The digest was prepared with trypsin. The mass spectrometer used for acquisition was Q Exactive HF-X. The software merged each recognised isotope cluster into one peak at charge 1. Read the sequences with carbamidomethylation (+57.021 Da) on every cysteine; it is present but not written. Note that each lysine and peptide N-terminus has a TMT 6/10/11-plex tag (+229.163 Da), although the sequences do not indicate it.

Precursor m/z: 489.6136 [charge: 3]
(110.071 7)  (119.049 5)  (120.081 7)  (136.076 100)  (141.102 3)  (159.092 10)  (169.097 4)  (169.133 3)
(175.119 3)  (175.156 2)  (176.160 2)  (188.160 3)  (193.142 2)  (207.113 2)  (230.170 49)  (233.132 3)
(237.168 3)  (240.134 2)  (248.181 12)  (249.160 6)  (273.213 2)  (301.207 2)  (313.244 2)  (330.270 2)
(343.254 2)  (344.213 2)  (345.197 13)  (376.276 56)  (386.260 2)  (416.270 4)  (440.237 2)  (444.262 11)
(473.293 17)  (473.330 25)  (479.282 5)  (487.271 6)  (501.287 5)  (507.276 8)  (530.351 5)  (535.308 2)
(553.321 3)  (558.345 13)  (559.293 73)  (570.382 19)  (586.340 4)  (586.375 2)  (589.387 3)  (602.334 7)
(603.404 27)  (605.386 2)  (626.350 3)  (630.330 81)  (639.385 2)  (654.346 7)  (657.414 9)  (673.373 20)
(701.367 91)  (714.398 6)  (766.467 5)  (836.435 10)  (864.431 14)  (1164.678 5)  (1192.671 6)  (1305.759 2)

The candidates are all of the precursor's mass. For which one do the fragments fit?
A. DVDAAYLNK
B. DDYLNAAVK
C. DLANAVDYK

Candidate A.

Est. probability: 99%
Peak annotations: imm Y = 136.076, b5 = 701.367, b4 = 630.330, b3 = 559.293, y1 = 376.276, whole tag = 230.170, y3 = 603.404, a5 = 673.373, y2-NH3 = 473.293, b6 = 864.431, b1 = 345.197, b2 = 444.262, a6 = 836.435, a4 = 602.334, y4 = 766.467, a2 = 416.270, y3-NH3 = 586.375